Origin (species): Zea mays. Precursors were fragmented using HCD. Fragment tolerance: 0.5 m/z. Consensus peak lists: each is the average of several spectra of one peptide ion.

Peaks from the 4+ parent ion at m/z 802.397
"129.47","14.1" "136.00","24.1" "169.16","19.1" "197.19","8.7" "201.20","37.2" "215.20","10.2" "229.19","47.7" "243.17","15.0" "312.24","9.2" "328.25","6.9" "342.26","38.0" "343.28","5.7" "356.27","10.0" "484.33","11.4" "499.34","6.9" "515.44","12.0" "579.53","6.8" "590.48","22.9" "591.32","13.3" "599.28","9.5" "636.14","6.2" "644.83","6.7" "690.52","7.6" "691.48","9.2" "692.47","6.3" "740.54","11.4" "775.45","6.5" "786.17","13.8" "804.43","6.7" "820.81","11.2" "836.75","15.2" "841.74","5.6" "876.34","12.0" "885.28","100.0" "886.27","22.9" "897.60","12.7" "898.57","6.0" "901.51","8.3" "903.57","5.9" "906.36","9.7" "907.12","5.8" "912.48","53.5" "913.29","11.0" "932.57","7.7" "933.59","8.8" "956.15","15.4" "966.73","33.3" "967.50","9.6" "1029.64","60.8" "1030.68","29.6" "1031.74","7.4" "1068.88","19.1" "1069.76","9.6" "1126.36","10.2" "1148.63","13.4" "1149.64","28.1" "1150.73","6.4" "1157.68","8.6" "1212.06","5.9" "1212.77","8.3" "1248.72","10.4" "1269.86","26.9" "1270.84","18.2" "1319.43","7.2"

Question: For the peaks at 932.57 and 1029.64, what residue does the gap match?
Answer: For a gap of 97.07, the match is proline (P), with residue mass 97.05.

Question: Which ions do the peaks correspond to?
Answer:
690.52 y(6)
932.57 y(8)
1029.64 y(9)
515.44 y(9)++
1157.68 y(10)
579.53 y(10)++
1270.84 y(11)
636.14 y(11)++
786.17 y(14)++
836.75 y(15)++
885.28 y(16)++
590.48 y(16)+++
966.73 y(17)++
644.83 y(17)+++
1068.88 y(19)++
1126.36 y(20)++
1212.06 y(22)++
1269.86 y(23)++
1319.43 y(24)++
912.48 y(25)+++
956.15 y(26)+++
229.19 b(2)
342.26 b(3)
201.20 a(2)
136.00 immonium Y
1030.68 y(9) 13C

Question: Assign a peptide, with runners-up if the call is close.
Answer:
1. DLIMPVDGDDGFYPTGNELKPEIVSSNRK [firm]